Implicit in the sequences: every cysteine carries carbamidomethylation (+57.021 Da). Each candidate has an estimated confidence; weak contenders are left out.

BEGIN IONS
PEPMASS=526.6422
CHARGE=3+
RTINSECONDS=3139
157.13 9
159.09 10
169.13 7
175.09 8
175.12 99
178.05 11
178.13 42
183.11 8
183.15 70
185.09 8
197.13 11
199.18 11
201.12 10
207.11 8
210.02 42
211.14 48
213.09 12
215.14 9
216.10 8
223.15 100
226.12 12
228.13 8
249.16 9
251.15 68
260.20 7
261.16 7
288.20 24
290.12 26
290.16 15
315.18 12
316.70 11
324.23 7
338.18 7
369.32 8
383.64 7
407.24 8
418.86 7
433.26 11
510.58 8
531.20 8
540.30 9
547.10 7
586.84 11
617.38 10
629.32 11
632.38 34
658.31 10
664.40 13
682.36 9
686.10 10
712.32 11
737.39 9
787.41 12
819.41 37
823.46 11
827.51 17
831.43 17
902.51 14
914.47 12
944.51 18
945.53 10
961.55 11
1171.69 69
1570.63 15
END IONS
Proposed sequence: HLGVPIITDSTLRR
ID confidence: 70%
Lower-ranked matches: something unlisted [30%]
Peak labels: 175.12 y1, 223.15 a2, 251.15 b2, 290.16 b3-H2O, 316.70 y5++, 324.23 internal-PII, 407.24 b4, 540.30 internal-PIITD, 617.38 b6, 632.38 y5, 664.40 y12++, 831.43 y7-NH3, 944.51 y8-NH3, 961.55 y8, 1171.69 y10

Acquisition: Sample conditions: organism: Carassius carassius. Cleavage enzyme: trypsin. Instrument for these spectra: Q Exactive.